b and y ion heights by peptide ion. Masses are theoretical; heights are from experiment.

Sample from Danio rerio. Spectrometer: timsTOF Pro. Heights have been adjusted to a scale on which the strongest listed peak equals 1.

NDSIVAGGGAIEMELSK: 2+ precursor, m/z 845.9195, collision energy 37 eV
230.08 : 0.68 b2+
317.11 : 0.43 b3+
347.23 : 0.51 y3+
430.19 : 1.00 b4+
476.27 : 0.13 y4+
529.26 : 0.57 b5+
600.30 : 0.45 b6+
607.31 : 0.84 y5+
657.32 : 0.46 b7+
714.34 : 0.52 b8+
736.35 : 0.43 y6+
771.36 : 0.34 b9+
842.40 : 0.32 b10+
849.44 : 0.13 y7+
920.48 : 0.29 y8+
977.50 : 0.15 y9+
1034.52 : 0.10 y10+
1084.53 : 0.10 b12+
1091.54 : 0.61 y11+
1162.58 : 0.66 y12+
1261.65 : 0.23 y13+
1344.61 : 0.48 b14+
1374.73 : 0.22 y14+

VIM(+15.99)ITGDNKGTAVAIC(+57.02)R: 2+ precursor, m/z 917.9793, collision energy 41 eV
335.15 : 0.76 y2+
360.20 : 0.20 b3+
448.23 : 0.26 y3+
473.28 : 0.50 b4+
519.27 : 1.00 y4+
574.33 : 0.87 b5+
618.34 : 0.50 y5+
631.35 : 0.50 b6+
689.38 : 0.24 y6+
860.42 : 0.48 b8+
1261.63 : 0.43 y12+

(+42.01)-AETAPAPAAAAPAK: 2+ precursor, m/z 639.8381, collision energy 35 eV
243.10 : 0.36 b2+
315.20 : 0.31 y3+
344.15 : 0.45 b3+
386.24 : 0.23 y4+
415.18 : 0.22 b4+
457.28 : 0.22 y5+
512.24 : 0.06 b5+
528.31 : 0.54 y6+
599.35 : 0.05 y7+
696.40 : 0.38 y8+
767.44 : 0.19 y9+
864.49 : 1.00 y10+
935.53 : 0.10 y11+
1036.58 : 0.05 y12+

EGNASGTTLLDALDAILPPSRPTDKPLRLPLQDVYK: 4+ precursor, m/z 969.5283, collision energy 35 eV
301.11 : 0.43 b3+
372.15 : 0.25 b4+
409.24 : 0.18 y3+
459.18 : 0.09 b5+
516.20 : 0.15 b6+
617.25 : 0.23 b7+
671.40 : 0.24 y11++
718.30 : 0.19 b8+
735.45 : 0.18 y12++
831.38 : 0.11 b9+
944.47 : 0.04 b10+
970.06 : 1.00 y16++
1059.50 : 0.08 b11+
1167.17 : 0.11 y20++

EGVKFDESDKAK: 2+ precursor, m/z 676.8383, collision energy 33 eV
218.15 : 0.06 y2+
286.14 : 0.09 b3+
346.24 : 0.08 y3+
414.23 : 0.02 b4+
461.27 : 0.04 y4+
548.30 : 0.14 y5+
561.30 : 0.09 b5+
676.33 : 0.11 b6+
677.35 : 1.00 y6+
792.37 : 0.14 y7+
805.37 : 0.05 b7+
892.40 : 0.02 b8+
939.44 : 0.07 y8+
1007.43 : 0.04 b9+
1067.54 : 0.05 y9+
1135.53 : 0.06 b10+
1166.61 : 0.07 y10+

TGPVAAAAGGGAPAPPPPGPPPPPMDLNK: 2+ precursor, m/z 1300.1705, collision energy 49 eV
261.16 : 0.27 y2+
374.24 : 0.29 y3+
426.23 : 0.51 b5+
489.27 : 0.19 y4+
497.27 : 0.44 b6+
568.31 : 0.30 b7+
639.35 : 0.22 b8+
696.37 : 0.43 b9+
717.36 : 0.13 y6+
753.39 : 0.26 b10+
810.41 : 0.57 b11+
814.41 : 0.40 y7+
881.45 : 1.00 b12+
911.47 : 0.45 y8+
978.50 : 0.49 b13+
1008.52 : 0.37 y9+
1049.54 : 0.87 b14+
1105.57 : 0.29 y10+
1146.59 : 0.22 b15+
1243.64 : 0.40 b16+
1259.65 : 0.39 y12+
1356.70 : 0.48 y13+
1453.75 : 0.11 y14+
1550.80 : 0.23 y15+
1591.82 : 0.12 b20+

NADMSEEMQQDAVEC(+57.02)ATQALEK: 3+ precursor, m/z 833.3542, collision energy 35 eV
276.16 : 0.68 y2+
301.11 : 0.55 b3+
389.24 : 0.68 y3+
432.15 : 0.68 b4+
460.28 : 0.77 y4+
460.73 : 0.72 y8++
519.19 : 0.72 b5+
525.25 : 0.34 y9++
574.78 : 0.71 y10++
588.34 : 0.46 y5+
648.23 : 0.15 b6+
667.82 : 0.35 y12++
689.38 : 1.00 y6+
731.85 : 0.89 y13++
760.42 : 0.82 y7+
777.27 : 0.32 b7+
795.88 : 0.75 y14++
861.40 : 0.54 y15++
908.31 : 0.62 b8+
920.45 : 0.95 y8+
925.92 : 0.77 y16++
990.44 : 0.80 y17++
1036.37 : 0.60 b9+
1049.49 : 0.71 y9+
1099.47 : 0.83 y19++
1148.56 : 0.77 y10+
1156.99 : 0.52 y20++
1164.43 : 0.55 b10+
1219.60 : 0.46 y11+
1279.46 : 0.14 b11+
1350.49 : 0.14 b12+
1449.56 : 0.15 b13+
1590.74 : 0.42 y14+